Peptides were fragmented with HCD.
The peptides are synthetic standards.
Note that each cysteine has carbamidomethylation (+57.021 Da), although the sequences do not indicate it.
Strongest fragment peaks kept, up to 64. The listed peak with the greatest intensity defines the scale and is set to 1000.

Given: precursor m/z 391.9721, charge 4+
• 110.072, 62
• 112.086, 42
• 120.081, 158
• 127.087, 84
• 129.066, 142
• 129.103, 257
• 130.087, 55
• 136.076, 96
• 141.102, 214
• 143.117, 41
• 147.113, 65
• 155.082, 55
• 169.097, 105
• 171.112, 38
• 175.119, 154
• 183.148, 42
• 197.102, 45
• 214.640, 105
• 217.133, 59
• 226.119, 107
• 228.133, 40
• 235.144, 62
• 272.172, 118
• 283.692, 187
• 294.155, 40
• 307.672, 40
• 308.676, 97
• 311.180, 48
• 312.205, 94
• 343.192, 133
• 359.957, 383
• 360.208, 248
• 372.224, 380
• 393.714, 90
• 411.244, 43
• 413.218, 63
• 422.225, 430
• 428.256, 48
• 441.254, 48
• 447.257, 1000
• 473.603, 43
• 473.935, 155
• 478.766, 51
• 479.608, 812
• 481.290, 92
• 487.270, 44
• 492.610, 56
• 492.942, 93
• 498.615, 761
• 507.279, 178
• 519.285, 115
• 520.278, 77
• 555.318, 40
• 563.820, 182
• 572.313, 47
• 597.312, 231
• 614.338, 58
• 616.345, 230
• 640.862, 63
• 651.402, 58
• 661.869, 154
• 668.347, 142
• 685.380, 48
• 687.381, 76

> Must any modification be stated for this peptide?
None.

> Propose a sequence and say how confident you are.
AGPGRLGLGTAGERPR [99%]

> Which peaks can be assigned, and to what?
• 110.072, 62 none
• 112.086, 42 Imm-R-17
• 120.081, 158 none
• 127.087, 84 int(GP-28)
• 129.066, 142 b2
• 129.103, 257 none
• 130.087, 55 none
• 136.076, 96 none
• 141.102, 214 none
• 143.117, 41 int(LG-28)
• 147.113, 65 none
• 155.082, 55 int(GP)
• 169.097, 105 none
• 171.112, 38 int(LG)
• 175.119, 154 y1
• 183.148, 42 none
• 197.102, 45 none
• 214.640, 105 y3^2
• 217.133, 59 none
• 226.119, 107 b3
• 228.133, 40 int(GLG)
• 235.144, 62 none
• 272.172, 118 y2
• 283.692, 187 none
• 294.155, 40 none
• 307.672, 40 y5^2
• 308.676, 97 none
• 311.180, 48 int(PGR)
• 312.205, 94 none
• 343.192, 133 y6^2
• 359.957, 383 y14^4
• 360.208, 248 y14^4 13C
• 372.224, 380 none
• 393.714, 90 y7^2
• 411.244, 43 y3-17
• 413.218, 63 y8-18^2
• 422.225, 430 y8^2
• 428.256, 48 none
• 441.254, 48 none
• 447.257, 1000 y13^3
• 473.603, 43 none
• 473.935, 155 none
• 478.766, 51 y9^2
• 479.608, 812 y14^3
• 481.290, 92 int(PGRLG)
• 487.270, 44 none
• 492.610, 56 none
• 492.942, 93 none
• 498.615, 761 y15^3
• 507.279, 178 y10^2
• 519.285, 115 none
• 520.278, 77 none
• 555.318, 40 none
• 563.820, 182 y11^2
• 572.313, 47 none
• 597.312, 231 y5-17
• 614.338, 58 y5
• 616.345, 230 none
• 640.862, 63 none
• 651.402, 58 none
• 661.869, 154 y13-17^2
• 668.347, 142 y6-17
• 685.380, 48 y6
• 687.381, 76 none